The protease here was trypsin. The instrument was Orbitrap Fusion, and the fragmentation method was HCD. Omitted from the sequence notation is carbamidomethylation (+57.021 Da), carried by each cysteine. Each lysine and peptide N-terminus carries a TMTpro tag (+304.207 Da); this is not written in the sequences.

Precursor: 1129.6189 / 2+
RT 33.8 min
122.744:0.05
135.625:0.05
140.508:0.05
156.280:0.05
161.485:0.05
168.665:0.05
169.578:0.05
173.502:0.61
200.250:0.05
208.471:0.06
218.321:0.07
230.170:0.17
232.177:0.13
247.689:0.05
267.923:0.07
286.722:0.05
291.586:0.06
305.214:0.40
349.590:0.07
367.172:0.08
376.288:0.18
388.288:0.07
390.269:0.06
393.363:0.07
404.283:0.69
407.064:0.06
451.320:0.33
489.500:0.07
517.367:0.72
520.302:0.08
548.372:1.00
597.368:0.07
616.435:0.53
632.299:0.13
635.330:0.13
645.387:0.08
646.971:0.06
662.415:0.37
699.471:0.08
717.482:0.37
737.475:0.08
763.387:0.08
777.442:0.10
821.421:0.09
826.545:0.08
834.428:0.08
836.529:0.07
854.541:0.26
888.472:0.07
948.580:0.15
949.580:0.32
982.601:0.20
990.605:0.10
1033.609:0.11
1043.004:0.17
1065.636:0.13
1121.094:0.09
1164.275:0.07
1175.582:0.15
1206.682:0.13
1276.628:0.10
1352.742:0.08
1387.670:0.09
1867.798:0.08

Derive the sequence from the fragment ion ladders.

Taking the precursor at m/z 1129.6189 with its charge of 2+, we get a neutral mass of 2257.223 Da.

y series, reading in from the C-terminus, initial value water plus a proton (19.018):
y1 451.320: +432.302 = K(+304.21)
y2 548.372: +97.052 = P
y3 662.415: +114.043 = N
y4 777.442: +115.027 = D
y? 1175.582: +398.140 = residues left unassigned
y? 1276.628: +101.046 = T
From the final y ion to the full peptide (MH+): 981.60 = residues left unassigned

Start at 1.007 (a proton) and follow the b series from the N-terminus:
b1 404.283: +403.276 = V with the terminal +304.21
b2 517.367: +113.084 = L/I
b3 616.435: +99.068 = V
b4 717.482: +101.047 = T
b5 854.541: +137.059 = H
b6 982.601: +128.060 = Q
b? 1352.742: +370.141 = residues left unassigned

Across the two ladders, b 1352.742 to the complement of y 1175.582: 269.09 = residues left unassigned
Across the two ladders, b 1352.742 to the complement of y 777.442: 129.05 = E

The steps fix VLVTHQT[269.09]EDNPK, where a mass stands for residues that they leave open. Any L could be I.

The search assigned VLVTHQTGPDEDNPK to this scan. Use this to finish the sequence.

GPD accounts for the 269.09 gap (calc. 269.101).
Calculated mass 2257.220 Da; observed 2257.223 Da.

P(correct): 99%
Annotation: intact tag (305.21), int(THQ) (367.17), a1 (376.29), b1 (404.28), y1 (451.32), b2 (517.37), y2 (548.37), b3 (616.44), y3-NH3 (645.39), y3 (662.42), b4-H2O (699.47), b4 (717.48), y4 (777.44), a5 (826.55), b5-H2O (836.53), b5 (854.54), y5-H2O (888.47), b6 (982.60), b7-H2O (1065.64), prec-NH3 2+ (1121.09), y8 (1175.58), y9 (1276.63), b10 (1352.74), y10-NH3 (1387.67)